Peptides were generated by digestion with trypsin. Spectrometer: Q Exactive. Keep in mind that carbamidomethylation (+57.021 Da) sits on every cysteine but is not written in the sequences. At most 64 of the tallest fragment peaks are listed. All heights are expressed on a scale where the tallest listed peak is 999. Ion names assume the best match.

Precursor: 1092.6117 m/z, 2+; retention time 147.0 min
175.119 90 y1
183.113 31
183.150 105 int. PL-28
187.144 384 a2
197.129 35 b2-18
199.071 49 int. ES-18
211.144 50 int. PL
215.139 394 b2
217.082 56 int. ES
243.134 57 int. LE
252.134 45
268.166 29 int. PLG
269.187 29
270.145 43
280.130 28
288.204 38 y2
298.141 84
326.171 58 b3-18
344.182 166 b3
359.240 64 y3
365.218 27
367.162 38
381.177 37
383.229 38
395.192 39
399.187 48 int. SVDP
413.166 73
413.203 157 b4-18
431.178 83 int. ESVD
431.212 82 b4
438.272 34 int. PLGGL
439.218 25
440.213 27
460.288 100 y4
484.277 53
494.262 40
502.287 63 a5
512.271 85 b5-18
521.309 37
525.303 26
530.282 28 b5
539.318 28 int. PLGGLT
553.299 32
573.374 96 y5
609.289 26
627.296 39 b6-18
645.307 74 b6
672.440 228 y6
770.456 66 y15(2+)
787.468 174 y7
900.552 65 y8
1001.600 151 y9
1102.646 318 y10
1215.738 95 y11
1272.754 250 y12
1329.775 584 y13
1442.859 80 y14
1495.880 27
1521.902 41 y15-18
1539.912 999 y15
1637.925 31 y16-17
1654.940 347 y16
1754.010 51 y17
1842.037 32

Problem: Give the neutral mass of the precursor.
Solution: 2183.209 Da; that is (m/z − 1.00728) times 2.

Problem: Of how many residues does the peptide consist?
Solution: Length: 21 residues.

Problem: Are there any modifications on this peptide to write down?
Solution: Nope.

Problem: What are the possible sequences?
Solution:
#1 TLESVDPLGGLTTIDVLTAIR	99%

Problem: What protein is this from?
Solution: Dynamin-1-like protein (dnm1l, A0A8C4IMG3), residues 386 to 406.